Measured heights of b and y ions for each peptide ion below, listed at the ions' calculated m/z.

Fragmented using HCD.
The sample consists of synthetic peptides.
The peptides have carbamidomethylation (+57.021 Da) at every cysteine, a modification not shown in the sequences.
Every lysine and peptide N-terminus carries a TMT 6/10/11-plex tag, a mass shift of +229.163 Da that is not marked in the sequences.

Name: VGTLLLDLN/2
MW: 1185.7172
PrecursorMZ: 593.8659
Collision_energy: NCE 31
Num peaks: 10
133.061 18 y1+
246.145 9 y2+
329.239 3 b1+
386.260 1 b2+
487.308 6 b3+
600.392 42 b4+
713.476 58 b5+
826.560 16 b6+
941.587 100 b7+
1054.671 7 b8+

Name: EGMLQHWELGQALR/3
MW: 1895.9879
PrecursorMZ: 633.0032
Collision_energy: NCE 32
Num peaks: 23
175.119 16 y1+
288.203 2 y2+
359.240 2 y3+
416.234 3 b2+
463.242 53 b6++
487.299 3 y4+
544.320 33 y5+
547.275 33 b3+
555.296 29 y9++
556.281 24 b7++
620.803 40 b8++
657.404 45 y6+
660.359 36 b4+
677.345 14 b9++
705.856 5 b10++
769.898 9 y13++
786.447 72 y7+
788.417 100 b5+
805.403 5 b12++
861.945 2 b13++
925.476 14 b6+
972.526 67 y8+
1109.585 12 y9+

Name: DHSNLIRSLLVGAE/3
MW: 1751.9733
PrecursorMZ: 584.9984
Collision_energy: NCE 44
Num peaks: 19
148.060 100 y1+
219.098 18 y2+
241.632 9 b2++
285.148 4 b3++
342.169 29 b4++
345.197 43 b1+
398.711 27 b5++
455.253 4 b6++
482.256 12 b2+
533.304 27 b7++
569.288 5 b3+
576.820 37 b8++
633.362 48 b9++
683.331 9 b4+
689.904 32 b10++
739.438 5 b11++
767.949 5 b12++
796.415 9 b5+
909.499 7 b6+

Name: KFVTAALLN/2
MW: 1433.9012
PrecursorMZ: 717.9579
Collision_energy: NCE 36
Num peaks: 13
246.145 2 y2+
467.810 16 b4++
503.328 45 b5++
538.847 100 b6++
587.428 3 b1+
595.389 40 b7++
651.931 5 b8++
734.497 3 b2+
833.565 3 b3+
934.613 4 b4+
1005.650 7 b5+
1076.687 14 b6+
1189.771 5 b7+

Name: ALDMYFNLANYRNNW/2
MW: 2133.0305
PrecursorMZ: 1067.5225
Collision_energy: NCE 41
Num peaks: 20
205.097 1 y1+
301.207 60 b1+
319.140 1 y2+
414.291 19 b2+
529.318 100 b3+
589.284 4 y4+
660.359 35 b4+
752.347 5 y5+
823.422 31 b5+
866.390 3 y6+
937.427 5 y7+
970.491 11 b6+
1050.512 4 y8+
1084.533 16 b7+
1164.554 3 y9+
1197.618 3 b8+
1268.655 1 b9+
1311.623 3 y10+
1474.686 1 y11+
1605.727 2 y12+

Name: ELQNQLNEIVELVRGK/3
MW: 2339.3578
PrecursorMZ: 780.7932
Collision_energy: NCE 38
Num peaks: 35
295.203 9 y3++
344.737 6 y4++
359.213 100 b1+
376.276 33 y1+
401.279 61 y5++
433.297 61 y2+
465.800 7 y6++
472.297 58 b2+
515.335 10 y7++
571.877 45 y8++
589.398 11 y3+
600.355 70 b3+
636.398 10 y9++
688.467 10 y4+
693.419 26 y10++
714.398 34 b4+
749.961 24 y11++
801.551 13 y5+
813.991 17 y12++
842.457 48 b5+
871.012 39 y13++
930.593 14 y6+
935.041 23 y14++
954.541 8 b14++
955.541 26 b6+
983.052 7 b15++
991.583 42 y15++
1029.662 26 y7+
1069.584 11 b7+
1142.746 12 y8+
1198.627 20 b8+
1271.788 7 y9+
1311.711 5 b9+
1385.831 13 y10+
1498.915 6 y11+

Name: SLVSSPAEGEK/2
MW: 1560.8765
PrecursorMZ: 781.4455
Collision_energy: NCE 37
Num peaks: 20
317.202 68 b1+
376.276 59 y1+
430.286 100 b2+
505.318 11 y2+
529.355 87 b3+
562.340 64 y3+
616.387 58 b4+
691.382 23 y4+
703.419 49 b5+
762.419 11 y5+
800.472 1 b6+
859.472 98 y6+
871.509 11 b7+
946.504 32 y7+
1000.551 20 b8+
1033.536 62 y8+
1057.573 5 b9+
1132.605 25 y9+
1186.615 11 b10+
1245.689 11 y10+

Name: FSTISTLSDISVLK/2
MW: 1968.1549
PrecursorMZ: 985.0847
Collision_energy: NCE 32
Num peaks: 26
376.276 100 y1+
377.239 52 b1+
464.271 31 b2+
489.360 75 y2+
565.318 60 b3+
588.428 25 y3+
675.460 53 y4+
678.402 64 b4+
765.434 38 b5+
788.544 67 y5+
866.482 31 b6+
903.571 19 y6+
979.566 30 b7+
990.603 49 y7+
1066.598 15 b8+
1103.687 23 y8+
1181.625 60 b9+
1204.735 19 y9+
1291.767 51 y10+
1294.709 21 b10+
1381.741 17 b11+
1404.851 13 y11+
1480.810 9 b12+
1505.899 9 y12+
1592.931 17 y13+
1593.894 20 b13+